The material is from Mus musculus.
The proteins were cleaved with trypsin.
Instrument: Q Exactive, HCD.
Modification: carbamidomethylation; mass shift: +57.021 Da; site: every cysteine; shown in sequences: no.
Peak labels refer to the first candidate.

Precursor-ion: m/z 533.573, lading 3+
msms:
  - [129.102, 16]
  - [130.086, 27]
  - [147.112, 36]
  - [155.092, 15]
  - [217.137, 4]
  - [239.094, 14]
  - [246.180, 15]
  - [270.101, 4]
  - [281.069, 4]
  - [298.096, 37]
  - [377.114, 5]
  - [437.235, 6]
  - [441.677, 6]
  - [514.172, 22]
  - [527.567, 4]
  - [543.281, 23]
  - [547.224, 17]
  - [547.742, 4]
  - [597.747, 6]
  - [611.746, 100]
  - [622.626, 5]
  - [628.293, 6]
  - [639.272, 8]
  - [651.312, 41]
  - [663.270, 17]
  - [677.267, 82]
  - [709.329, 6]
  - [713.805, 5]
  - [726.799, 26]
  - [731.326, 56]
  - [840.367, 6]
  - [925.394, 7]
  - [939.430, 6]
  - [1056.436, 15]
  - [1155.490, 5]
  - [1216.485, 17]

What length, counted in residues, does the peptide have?
A total of 13 residues.

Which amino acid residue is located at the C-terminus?
It is lysine (K).

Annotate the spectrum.
y1 +K (147.112); y2 +V (246.180); y7 2+ (437.235); y11 2+ (651.312); y12 2+ +C (731.326); b2 +HC (298.096); b4 +SE (514.172); b7 2+ +PDR (441.677); b9 2+ +PN (547.224); b10 2+ +E (611.746); b11 2+ +M (677.267); b12 2+ +V (726.799); y1-H2O (129.102); y1-NH3 (130.086); a2 (270.101); precursor-H2O 3+ (527.567); CSE internal (377.114)

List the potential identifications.
HCSEPDRPNEMVK
Estimated probability: 99%

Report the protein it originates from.
Putative gag-pol protein (gag-pol, A0A346I7J8), residues 971 to 983 (shared; other genes: 5).